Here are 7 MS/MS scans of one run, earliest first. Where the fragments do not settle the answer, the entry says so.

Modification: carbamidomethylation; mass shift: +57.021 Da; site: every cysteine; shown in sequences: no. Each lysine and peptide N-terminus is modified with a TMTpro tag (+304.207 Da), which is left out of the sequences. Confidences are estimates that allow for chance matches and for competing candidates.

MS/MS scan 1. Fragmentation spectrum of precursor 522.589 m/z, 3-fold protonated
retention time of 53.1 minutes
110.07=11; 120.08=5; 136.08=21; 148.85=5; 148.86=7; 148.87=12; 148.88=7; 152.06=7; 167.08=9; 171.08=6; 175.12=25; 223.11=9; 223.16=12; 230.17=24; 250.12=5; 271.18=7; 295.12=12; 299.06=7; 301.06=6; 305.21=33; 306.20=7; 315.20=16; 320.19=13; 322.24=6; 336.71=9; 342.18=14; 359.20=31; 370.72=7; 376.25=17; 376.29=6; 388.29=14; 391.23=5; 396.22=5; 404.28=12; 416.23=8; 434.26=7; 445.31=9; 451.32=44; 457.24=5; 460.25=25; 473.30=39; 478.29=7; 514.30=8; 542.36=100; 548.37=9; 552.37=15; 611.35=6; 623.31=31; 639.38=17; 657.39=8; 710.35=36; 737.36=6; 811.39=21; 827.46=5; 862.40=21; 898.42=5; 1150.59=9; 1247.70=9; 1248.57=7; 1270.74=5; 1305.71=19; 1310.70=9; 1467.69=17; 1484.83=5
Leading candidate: VS[Phospho]PSTSYTPSR, very high, 99%
Modified residues: phosphorylation on S2; Organism: Mus musculus; Neutral mass: 1564.745 Da
Assignments: 136.08 [imm(Y)], 175.12 [y1], 305.21 [intact tag], 342.18 [y3-NH3], 359.20 [y3], 376.29 [a1], 404.28 [b1], 460.25 [y4], 473.30 [b2-H3PO4], 623.31 [y5], 657.39 [b4-H3PO4], 710.35 [y6], 737.36 [b4-H2O], 811.39 [y7], 898.42 [y8]

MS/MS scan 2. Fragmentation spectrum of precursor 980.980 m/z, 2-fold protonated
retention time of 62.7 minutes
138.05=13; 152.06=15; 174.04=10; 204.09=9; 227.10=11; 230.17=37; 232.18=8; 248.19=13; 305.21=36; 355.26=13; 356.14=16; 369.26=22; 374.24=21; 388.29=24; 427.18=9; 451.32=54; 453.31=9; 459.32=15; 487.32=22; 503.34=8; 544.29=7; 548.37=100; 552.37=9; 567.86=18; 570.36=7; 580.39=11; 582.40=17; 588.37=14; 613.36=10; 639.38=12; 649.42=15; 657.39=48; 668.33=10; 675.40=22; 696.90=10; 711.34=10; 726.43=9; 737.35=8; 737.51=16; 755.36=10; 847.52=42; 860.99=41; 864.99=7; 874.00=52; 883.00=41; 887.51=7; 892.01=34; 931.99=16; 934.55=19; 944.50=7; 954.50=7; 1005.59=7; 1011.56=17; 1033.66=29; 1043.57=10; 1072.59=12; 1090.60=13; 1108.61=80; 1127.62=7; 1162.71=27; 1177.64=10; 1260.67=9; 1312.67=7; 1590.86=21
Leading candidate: S[Phospho]ITS[Phospho]PPSTSSTK, very high, 98%
Modified residues: phosphorylation on S1 and phosphorylation on S4; Organism: Mus musculus; Neutral mass: 1959.945 Da
Assignments: 305.21 [intact tag], 451.32 [y1], 487.32 [b2-H3PO4], 552.37 [y2], 588.37 [b3-H3PO4], 668.33 [b3-H2O], 726.43 [y4], 755.36 [b4-H3PO4], 931.99 [prec-H3PO4^2], 1011.56 [y7], 1090.60 [y8-H2O], 1108.61 [y8], 1177.64 [y9-H3PO4]

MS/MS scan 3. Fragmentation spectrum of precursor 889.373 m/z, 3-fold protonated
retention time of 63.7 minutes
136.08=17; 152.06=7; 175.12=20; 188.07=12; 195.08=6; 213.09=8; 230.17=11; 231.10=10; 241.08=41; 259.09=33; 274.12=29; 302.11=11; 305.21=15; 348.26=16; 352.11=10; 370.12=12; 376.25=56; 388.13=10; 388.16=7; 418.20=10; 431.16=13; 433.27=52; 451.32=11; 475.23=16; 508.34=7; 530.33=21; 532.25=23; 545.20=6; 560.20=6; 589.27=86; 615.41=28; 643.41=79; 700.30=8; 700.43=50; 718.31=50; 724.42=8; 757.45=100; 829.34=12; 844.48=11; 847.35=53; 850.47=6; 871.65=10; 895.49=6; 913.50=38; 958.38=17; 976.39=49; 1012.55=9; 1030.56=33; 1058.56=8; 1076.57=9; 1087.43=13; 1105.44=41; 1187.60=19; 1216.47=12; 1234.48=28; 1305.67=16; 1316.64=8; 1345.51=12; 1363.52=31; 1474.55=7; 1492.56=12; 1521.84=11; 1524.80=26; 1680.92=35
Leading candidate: AGPLGGSS[Phospho]YEEEEEEEGGGGGER, high, 90% / AGPLGGS[Phospho]SYEEEEEEEGGGGGER, very low, 10%
The peaks do not settle the modification site.
Modified residues: phosphorylation on S8; Organism: Mus musculus; Neutral mass: 2665.097 Da
Assignments, assuming the first: 136.08 [imm(Y)], 175.12 [y1], 231.10 [internal EE-CO], 241.08 [internal EE-H2O], 259.09 [internal EE], 305.21 [intact tag], 348.26 [a1], 370.12 [internal EEE-H2O], 376.25 [b1], 388.13 [internal EEE], 418.20 [y4], 433.27 [b2], 475.23 [y5], 530.33 [b3], 532.25 [y6], 589.27 [y7], 615.41 [a4], 643.41 [b4], 700.30 [y8-H2O], 700.43 [b5], 718.31 [y8], 757.45 [b6], 829.34 [y9-H2O], 844.48 [b7], 847.35 [y9], 913.50 [b8-H3PO4], 958.38 [y10-H2O], 976.39 [y10], 1076.57 [b9-H3PO4], 1087.43 [y11-H2O], 1105.44 [y11], 1216.47 [y12-H2O], 1234.48 [y12], 1345.51 [y13-H2O], 1363.52 [y13], 1474.55 [y14-H2O], 1492.56 [y14]

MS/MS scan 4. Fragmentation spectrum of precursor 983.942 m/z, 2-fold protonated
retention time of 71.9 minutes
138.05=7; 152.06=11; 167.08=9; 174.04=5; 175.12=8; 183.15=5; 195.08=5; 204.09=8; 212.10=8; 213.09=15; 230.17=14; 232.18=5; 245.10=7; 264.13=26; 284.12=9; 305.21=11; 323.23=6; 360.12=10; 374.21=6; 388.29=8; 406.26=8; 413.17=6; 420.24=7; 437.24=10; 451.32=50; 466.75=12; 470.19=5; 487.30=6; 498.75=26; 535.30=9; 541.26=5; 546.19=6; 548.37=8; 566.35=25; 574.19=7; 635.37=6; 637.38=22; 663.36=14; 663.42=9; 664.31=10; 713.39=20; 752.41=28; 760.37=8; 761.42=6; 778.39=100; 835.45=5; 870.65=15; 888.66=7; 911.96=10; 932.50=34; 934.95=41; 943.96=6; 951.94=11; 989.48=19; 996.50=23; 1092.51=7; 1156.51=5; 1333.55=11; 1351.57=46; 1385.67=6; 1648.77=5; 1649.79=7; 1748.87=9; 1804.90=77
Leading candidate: DEDM[Oxidation]LYS[Phospho]PELAQR, high, 90%
Modified residues: oxidation on M4 and phosphorylation on S7; Organism: Mus musculus; Neutral mass: 1965.869 Da
Assignments: 175.12 [y1], 305.21 [intact tag], 374.21 [y3], 420.24 [b1], 487.30 [y4], 664.31 [b3], 713.39 [y6], 934.95 [prec-H3PO4^2], 951.94 [prec-CH4SO^2], 1156.51 [b7-H3PO4]

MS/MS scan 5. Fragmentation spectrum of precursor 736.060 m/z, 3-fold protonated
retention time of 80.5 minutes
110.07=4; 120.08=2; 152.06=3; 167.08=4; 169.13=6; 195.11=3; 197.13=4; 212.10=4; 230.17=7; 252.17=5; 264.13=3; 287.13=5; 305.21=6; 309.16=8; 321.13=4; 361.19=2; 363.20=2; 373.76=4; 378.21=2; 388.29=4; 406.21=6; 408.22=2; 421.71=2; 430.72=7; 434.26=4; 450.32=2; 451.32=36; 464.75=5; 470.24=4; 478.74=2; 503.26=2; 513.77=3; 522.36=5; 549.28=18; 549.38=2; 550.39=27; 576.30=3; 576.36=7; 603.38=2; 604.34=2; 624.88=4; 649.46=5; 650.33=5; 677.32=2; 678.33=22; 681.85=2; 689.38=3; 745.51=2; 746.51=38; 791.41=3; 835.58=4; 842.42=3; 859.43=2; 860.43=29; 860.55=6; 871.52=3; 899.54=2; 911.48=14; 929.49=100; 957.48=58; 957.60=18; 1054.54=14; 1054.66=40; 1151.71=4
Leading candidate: EDEIS[Phospho]PPPPNPVVK, very high, 99%
Modified residues: phosphorylation on S5; Organism: Mus musculus; Neutral mass: 2205.158 Da
Assignments: 169.13 [internal PV-CO], 195.11 [internal PP], 197.13 [internal PV], 212.10 [internal PN], 305.21 [intact tag], 309.16 [internal PPN], 373.76 [y4^2], 406.21 [internal PPPN], 408.22 [internal PNPV], 434.26 [b1], 451.32 [y1], 503.26 [internal PPPPN], 549.28 [b2], 550.39 [y2], 576.36 [y8^2], 604.34 [internal PPNPVV], 624.88 [y9^2], 649.46 [y3], 650.33 [a3], 678.33 [b3], 746.51 [y4], 791.41 [b4], 860.43 [b5-H3PO4], 860.55 [y5], 957.48 [b6-H3PO4], 957.60 [y6], 1054.54 [b7-H3PO4], 1054.66 [y7], 1151.71 [y8]

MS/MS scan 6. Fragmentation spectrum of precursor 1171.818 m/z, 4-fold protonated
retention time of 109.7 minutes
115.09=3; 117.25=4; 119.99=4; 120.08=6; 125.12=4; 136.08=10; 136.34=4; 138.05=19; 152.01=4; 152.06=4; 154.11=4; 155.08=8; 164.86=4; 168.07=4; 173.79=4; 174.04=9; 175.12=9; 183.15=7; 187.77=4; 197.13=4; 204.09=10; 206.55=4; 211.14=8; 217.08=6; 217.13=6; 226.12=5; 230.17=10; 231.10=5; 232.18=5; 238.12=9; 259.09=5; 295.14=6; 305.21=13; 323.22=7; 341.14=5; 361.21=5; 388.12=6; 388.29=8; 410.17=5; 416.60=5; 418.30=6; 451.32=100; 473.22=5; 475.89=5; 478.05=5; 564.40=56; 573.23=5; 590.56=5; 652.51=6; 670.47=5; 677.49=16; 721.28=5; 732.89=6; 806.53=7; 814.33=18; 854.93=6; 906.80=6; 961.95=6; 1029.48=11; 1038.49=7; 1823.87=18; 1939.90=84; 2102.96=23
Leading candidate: RTFQQIQEEEDDDYPGSYS[Phospho]PQDPSAGPLLTEELIK, very low, 30% / RTFQQIQEEEDDDYPGSYSPQDPSAGPLLT[Phospho]EELIK, very low, 10% / RTFQQIQEEEDDDYPGSYSPQDPS[Phospho]AGPLLTEELIK, very low, 5% / RTFQQIQEEEDDDYPGS[Phospho]YSPQDPSAGPLLTEELIK, very low, 5% / something unlisted, low, 50%
The peaks do not settle the modification site.
Neutral mass: 4683.243 Da
Assignments, assuming the first: 120.08 [imm(F)], 136.08 [imm(Y)], 155.08 [internal PG], 183.15 [internal PL-CO], 211.14 [internal PL], 226.12 [internal PQ], 231.10 [internal TE], 259.09 [internal EE], 305.21 [intact tag], 341.14 [internal PQD], 451.32 [y1], 473.22 [internal LTEE], 564.40 [y2], 677.49 [y3], 732.89 [b9^2], 806.53 [y4], 854.93 [b11^2], 1823.87 [b12]

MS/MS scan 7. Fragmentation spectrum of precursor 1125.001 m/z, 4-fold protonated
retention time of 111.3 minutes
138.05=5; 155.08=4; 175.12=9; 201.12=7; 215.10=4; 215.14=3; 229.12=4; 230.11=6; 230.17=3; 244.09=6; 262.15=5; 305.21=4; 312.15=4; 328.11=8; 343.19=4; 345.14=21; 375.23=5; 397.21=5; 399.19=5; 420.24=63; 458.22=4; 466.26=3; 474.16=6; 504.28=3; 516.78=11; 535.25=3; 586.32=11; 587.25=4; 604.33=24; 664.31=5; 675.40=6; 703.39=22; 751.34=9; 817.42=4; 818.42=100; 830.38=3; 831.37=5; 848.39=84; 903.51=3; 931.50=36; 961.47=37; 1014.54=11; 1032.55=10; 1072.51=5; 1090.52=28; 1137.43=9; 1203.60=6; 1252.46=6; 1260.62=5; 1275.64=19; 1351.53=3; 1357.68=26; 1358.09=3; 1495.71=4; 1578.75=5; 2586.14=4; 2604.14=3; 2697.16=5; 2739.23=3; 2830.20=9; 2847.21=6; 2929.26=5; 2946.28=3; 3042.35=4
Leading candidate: DPSVDITQDLVDESEEERFDDM[Oxidation]SS[Phospho]PGLELPSCELSR, moderate, 70% / DPSVDITQDLVDESEEERFDDM[Oxidation]S[Phospho]SPGLELPSCELSR, very low, 20%
The peaks do not settle the modification site.
Organism: Mus musculus; Neutral mass: 4495.975 Da
Assignments, assuming the first: 155.08 [internal PG], 175.12 [y1], 201.12 [internal LS], 215.10 [internal VD], 215.14 [internal IT], 229.12 [internal DI], 230.11 [internal TQ], 244.09 [internal QD], 262.15 [y2], 305.21 [intact tag], 343.19 [internal ITQ], 345.14 [internal TQD], 375.23 [y3], 397.21 [internal PGLE], 399.19 [internal PSVD], 420.24 [b1], 458.22 [internal DITQ], 474.16 [internal PSCE], 504.28 [y4], 586.32 [b3-H2O], 587.25 [internal PSCEL], 604.33 [b3], 664.31 [y5], 675.40 [a4], 703.39 [b4], 751.34 [y6], 818.42 [b5], 830.38 [y7-H2O], 831.37 [y7-NH3], 848.39 [y7], 903.51 [a6], 931.50 [b6], 961.47 [y8], 1014.54 [b7-H2O], 1032.55 [b7], 1072.51 [y9-H2O], 1090.52 [y9], 1203.60 [y10], 1260.62 [y11], 1275.64 [b9], 1357.68 [y12], 2739.23 [b21]

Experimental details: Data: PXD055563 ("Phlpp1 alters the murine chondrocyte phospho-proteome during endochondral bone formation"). Derived from Mus musculus. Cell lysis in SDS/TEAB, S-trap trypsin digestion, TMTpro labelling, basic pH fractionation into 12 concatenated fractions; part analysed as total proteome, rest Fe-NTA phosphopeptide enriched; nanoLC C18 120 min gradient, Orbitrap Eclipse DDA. Sample details: material: chondrocytes; extract: phosphopeptide enriched (Fe-NTA); fraction: 03. Enzymatic digestion was performed using trypsin.